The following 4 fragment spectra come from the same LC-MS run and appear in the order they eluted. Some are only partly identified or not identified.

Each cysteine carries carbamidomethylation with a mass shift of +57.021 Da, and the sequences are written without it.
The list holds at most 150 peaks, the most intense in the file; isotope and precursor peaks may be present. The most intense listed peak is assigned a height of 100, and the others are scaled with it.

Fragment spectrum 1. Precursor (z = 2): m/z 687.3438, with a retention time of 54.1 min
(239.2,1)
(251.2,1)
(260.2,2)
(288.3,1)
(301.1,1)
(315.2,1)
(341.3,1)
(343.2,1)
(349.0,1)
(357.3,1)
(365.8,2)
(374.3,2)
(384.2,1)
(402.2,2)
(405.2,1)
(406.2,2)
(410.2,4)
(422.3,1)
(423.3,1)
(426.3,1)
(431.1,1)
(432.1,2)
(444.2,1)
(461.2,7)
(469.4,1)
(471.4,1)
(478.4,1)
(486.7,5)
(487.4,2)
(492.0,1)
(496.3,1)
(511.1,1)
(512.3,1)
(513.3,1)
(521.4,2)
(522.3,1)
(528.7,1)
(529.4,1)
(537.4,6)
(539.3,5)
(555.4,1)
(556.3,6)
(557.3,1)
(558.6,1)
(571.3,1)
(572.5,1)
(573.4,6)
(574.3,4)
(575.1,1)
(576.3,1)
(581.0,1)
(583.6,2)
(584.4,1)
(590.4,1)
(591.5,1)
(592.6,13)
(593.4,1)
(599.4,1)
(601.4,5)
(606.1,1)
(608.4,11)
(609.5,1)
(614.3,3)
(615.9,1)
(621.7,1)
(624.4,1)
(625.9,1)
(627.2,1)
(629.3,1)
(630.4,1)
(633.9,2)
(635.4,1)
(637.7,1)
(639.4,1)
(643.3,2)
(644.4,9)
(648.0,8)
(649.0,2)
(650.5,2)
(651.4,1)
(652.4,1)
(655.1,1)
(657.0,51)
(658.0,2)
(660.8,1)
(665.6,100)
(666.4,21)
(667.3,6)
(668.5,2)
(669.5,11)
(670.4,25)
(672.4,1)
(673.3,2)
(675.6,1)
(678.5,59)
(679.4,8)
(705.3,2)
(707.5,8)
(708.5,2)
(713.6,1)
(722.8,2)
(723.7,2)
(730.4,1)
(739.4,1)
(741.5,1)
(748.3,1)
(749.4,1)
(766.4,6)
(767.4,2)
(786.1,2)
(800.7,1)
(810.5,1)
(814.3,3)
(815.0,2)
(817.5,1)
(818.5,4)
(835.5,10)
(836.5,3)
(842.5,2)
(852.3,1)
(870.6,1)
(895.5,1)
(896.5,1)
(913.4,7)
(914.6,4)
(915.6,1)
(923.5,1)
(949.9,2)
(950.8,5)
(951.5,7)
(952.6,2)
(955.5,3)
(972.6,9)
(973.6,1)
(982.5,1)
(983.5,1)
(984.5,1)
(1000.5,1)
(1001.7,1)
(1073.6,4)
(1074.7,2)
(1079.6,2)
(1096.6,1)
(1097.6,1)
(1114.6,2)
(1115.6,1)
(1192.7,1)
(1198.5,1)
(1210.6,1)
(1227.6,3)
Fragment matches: y4 461.2 | y5 608.4 | y6 707.5 | y7 835.5 | y8 972.6 | y8++ 486.7 | y9 1073.6 | y9++ 537.4 | y10++ 601.4 | b4 539.3 | b5 667.3 | b6 766.4 | b7 913.4 | b9 1114.6 | b10 1227.6 | y7-NH3 818.5 | y8-NH3 955.5 | prec-H2O++ 678.5 | y5 isotope 609.5 | y6 isotope 708.5 | b6 isotope 767.4 | y7 isotope 836.5 | b7 isotope 914.6 | y8 isotope 973.6 | y9 isotope 1074.7 | b9 isotope 1115.6
Rank 1: (carb)-EQTHQVFSNLK (85%); another sequence or form (15%)
PTMs: carbamylation on the N-terminus
Elemental formula: C59H92N18O20
Precursor mass error: -0.3 ppm
Matched intensity: 30%
Taxon: Bacillus subtilis
Order not shown by the fragments: S8-N9

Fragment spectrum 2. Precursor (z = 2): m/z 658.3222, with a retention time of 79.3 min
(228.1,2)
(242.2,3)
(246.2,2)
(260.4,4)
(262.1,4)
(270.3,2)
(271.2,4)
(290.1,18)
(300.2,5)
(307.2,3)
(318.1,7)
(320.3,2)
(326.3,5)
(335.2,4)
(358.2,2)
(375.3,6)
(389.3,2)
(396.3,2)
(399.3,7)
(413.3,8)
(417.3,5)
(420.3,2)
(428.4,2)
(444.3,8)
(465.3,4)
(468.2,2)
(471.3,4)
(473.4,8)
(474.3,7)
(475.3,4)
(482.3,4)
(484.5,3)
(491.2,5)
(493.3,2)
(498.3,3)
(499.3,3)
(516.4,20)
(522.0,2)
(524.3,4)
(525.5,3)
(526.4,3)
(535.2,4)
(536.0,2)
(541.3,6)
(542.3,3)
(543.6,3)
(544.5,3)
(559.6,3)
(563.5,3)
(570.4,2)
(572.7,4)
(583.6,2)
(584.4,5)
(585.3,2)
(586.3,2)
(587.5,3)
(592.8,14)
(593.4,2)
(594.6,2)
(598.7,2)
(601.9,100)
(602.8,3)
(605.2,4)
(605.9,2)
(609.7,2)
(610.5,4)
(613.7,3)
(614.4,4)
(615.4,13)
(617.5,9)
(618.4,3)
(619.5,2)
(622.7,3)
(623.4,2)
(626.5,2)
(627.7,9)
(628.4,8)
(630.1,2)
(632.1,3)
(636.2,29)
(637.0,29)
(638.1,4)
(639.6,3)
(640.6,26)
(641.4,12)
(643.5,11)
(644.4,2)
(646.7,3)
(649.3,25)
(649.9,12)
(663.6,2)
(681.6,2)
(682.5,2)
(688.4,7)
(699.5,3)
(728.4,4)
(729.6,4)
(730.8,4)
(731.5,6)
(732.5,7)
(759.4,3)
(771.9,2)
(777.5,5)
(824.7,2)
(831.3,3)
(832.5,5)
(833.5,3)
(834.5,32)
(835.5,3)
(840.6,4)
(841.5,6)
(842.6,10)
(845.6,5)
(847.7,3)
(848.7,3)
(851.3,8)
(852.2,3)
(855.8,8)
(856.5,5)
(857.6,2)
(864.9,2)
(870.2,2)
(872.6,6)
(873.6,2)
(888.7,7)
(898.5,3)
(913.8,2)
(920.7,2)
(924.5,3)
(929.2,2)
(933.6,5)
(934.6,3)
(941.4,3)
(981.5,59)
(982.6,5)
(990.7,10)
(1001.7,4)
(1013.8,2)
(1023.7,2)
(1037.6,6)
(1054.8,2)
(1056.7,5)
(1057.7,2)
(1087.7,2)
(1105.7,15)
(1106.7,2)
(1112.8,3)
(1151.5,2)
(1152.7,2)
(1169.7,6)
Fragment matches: y2 262.1 | y3 375.3 | y7 777.5 | y8 834.5 | y9 981.5 | b2 335.2 | b3 482.3 | b7 842.6 | b8 941.4 | b2-NH3 318.1 | b3-NH3 465.3 | b5-H2O 636.2 | a2 307.2 | prec-H2O++ 649.3 | y8 isotope 835.5 | y9 isotope 982.6
Rank 1: K(carb)YFGDGMVIDK (55%); (carb)-KYFGDGMVIDK (35%)
The site of the modification is ambiguous.
Taxon: Bacillus subtilis

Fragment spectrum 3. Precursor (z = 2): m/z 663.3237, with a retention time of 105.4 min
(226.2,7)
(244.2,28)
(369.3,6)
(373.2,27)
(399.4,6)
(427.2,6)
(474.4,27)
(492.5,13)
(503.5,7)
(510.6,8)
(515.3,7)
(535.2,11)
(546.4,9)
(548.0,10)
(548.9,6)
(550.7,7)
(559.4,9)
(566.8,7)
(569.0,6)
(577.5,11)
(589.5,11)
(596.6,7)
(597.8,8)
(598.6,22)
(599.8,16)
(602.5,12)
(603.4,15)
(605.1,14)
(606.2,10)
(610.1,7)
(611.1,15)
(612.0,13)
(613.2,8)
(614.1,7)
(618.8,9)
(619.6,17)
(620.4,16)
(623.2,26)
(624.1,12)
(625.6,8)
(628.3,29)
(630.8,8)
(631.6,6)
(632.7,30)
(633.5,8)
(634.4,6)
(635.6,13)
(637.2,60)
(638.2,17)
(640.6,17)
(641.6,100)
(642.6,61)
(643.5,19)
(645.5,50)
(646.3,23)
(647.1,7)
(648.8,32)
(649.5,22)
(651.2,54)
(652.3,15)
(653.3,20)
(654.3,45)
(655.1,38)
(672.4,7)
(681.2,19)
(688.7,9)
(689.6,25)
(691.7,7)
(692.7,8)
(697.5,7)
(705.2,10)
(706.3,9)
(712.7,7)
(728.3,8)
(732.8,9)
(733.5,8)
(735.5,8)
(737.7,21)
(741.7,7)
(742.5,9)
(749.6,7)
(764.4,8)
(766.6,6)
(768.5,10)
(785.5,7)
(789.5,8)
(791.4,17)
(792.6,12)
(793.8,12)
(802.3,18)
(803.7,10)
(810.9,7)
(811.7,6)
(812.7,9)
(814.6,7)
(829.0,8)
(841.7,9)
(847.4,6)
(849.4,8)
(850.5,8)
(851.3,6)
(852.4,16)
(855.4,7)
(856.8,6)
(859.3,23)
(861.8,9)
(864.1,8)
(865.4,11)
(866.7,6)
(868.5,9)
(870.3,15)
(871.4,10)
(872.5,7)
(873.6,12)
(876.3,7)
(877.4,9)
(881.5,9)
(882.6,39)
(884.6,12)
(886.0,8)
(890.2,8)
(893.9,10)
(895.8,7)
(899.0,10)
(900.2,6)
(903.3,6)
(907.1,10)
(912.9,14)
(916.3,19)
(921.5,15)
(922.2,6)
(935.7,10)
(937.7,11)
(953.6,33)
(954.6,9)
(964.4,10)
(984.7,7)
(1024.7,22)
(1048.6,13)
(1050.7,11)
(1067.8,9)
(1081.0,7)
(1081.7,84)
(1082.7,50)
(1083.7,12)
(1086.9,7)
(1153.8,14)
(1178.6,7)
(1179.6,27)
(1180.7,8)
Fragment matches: y4 474.4 | y5 637.2 | y6 768.5 | y7 882.6 | y8 953.6 | y9 1024.7 | y10 1153.8 | y10++ 577.5 | b3 373.2 | b7 852.4 | b10 1179.6 | b6-NH3 672.4 | b9-H2O 1048.6 | prec-H2O++ 654.3 | y5 isotope 638.2 | y8 isotope 954.6 | b10 isotope 1180.7
Rank 1: (carb)-EEAANMYTILK (85%); another sequence or form (15%)
PTMs: carbamylation on the N-terminus
Elemental formula: C57H92N14O20S
Precursor mass error: -0.3 ppm
Matched intensity: 17%
Taxon: Bacillus subtilis
Order not shown by the fragments: T8-L10

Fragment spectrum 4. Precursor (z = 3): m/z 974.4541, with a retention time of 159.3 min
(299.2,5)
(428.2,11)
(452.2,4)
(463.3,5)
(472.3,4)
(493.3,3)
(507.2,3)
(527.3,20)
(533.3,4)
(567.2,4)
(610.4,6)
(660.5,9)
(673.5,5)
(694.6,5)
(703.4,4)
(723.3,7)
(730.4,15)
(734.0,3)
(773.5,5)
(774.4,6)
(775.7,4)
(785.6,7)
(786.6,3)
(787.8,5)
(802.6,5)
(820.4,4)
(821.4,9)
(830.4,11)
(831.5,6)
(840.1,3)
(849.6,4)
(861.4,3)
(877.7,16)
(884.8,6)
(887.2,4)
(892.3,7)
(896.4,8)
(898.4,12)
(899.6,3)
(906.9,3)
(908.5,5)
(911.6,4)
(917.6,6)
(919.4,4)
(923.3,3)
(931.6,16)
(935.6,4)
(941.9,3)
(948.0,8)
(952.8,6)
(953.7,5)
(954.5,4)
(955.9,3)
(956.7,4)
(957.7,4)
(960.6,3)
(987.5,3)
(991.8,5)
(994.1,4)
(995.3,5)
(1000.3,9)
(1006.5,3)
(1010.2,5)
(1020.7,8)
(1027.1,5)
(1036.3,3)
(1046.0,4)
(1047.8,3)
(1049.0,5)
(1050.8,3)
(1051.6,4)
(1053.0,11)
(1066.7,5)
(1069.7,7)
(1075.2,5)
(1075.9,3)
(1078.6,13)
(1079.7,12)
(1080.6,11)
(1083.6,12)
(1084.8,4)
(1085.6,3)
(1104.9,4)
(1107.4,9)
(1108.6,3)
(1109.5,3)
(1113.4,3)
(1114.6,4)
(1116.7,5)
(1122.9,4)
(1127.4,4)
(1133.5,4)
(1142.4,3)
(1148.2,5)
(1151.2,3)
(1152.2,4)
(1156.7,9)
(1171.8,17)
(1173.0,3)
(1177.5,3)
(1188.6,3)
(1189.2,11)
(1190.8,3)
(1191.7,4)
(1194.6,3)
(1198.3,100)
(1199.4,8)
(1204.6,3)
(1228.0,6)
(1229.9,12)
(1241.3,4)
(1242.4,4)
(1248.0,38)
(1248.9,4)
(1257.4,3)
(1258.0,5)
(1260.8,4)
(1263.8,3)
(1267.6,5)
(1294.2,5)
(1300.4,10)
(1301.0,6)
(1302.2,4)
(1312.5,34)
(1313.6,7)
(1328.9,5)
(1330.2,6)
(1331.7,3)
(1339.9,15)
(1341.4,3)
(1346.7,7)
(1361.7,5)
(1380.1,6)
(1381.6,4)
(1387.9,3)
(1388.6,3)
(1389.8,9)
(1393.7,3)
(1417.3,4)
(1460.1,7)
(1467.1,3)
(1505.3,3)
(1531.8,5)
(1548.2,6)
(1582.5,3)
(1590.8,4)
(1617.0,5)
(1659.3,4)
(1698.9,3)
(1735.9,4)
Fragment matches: y6 660.5 | y7 820.4 | y8 877.7 | y9 1006.5 | y12 1339.9 | y15 1698.9 | y21++ 1198.3 | y22++ 1248.0 | y23++ 1312.5 | b4 428.2 | b5 527.3 | y21-H2O++ 1189.2
Rank 1: (carb)-GVVEVPEVLEEDMIDAFEGCPTDSIK (40%); another sequence or form (60%)

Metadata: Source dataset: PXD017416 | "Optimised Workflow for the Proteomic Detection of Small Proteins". Derived from Bacillus subtilis subsp. subtilis str. 168. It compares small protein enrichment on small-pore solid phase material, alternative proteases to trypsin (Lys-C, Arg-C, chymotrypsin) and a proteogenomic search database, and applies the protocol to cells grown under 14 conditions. Conditions of this sample: strain: 168 trp+; material: cells; extract: Lys-C digest; method: LTQ Orbitrap Elite, CID. Proteins were digested with trypsin. Tandem mass spectra were obtained by CID. Fragment masses are of low resolution, good to about 0.5 m/z.